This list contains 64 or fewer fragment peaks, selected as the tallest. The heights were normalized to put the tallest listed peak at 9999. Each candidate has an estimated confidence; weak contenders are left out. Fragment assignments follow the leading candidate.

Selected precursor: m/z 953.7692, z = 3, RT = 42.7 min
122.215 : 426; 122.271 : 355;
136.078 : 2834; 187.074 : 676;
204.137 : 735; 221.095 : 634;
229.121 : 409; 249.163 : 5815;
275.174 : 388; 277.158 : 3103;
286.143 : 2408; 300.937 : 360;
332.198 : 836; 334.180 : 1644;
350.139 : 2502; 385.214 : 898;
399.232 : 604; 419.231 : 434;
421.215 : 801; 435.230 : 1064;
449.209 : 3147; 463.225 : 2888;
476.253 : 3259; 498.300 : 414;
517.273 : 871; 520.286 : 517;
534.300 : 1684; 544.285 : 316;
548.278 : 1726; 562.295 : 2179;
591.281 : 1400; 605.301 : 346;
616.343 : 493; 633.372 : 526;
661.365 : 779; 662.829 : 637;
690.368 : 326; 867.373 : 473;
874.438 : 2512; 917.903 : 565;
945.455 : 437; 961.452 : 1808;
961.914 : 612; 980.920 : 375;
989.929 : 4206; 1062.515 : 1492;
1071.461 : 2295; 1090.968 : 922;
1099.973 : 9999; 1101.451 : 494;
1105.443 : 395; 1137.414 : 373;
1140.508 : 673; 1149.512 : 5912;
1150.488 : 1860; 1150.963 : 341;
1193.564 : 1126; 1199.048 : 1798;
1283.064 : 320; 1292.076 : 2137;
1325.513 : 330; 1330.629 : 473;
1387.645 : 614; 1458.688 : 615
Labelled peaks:
204.137 → y2 +GK
275.174 → y3 +A
332.198 → y4 +G
419.231 → y5 +S
476.253 → y6 +G
591.281 → y7 +D
874.438 → y10 +PSV
1062.515 → y12 +TS
1193.564 → y13 +M
1330.629 → y14 +H
1387.645 → y15 +G
1458.688 → y16 +A
867.373 → y18^2 +C(+57.02)D
917.903 → y19^2 +T
989.929 → y21^2 +GS
1071.461 → y22^2 +Y
1099.973 → y23^2 +G
1149.512 → y24^2 +V
1199.048 → y25^2 +V
1292.076 → y27^2 +GE
277.158 → b2 +IY
334.180 → b3 +G
463.225 → b4 +E
562.295 → b5 +V
661.365 → b6 +V
980.920 → y21-18^2
1090.968 → y23-18^2
1140.508 → y24-18^2
1283.064 → y27-18^2
544.285 → b5-18
249.163 → a2
435.230 → a4
534.300 → a5
633.372 → a6
187.074 → internal GE
221.095 → internal YG
229.121 → internal EV
286.143 → internal GEV
350.139 → internal YGE
385.214 → internal GEVV
449.209 → internal YGEV
136.078 → immonium Y
Best match: IYGEVVGYGSTC(+57.02)DAGHMTSPSVDGSGAGK (confident, 99%)
Molecular formula: C119H183N33O45S2 | Mass error: +12.9 ppm | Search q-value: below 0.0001 | Source protein: 3-oxoacyl-[acyl-carrier-protein] synthase 2 (fabF, A0A2R7ZZI3) | Position in protein: 251-279 | Species: Carnobacterium divergens | Residues the ladder does not order: I1-Y2, G9-S10, C12-D13, T18-S19, P20-V22, G28-K29

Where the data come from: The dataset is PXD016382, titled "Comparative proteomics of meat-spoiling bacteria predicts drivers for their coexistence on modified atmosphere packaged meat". Experimental condition: material: bacterial cells; medium: meat simulation medium; time: exponential growth phase. The digestion used trypsin. Spectra from Q Exactive HF-X, fragmentation method HCD.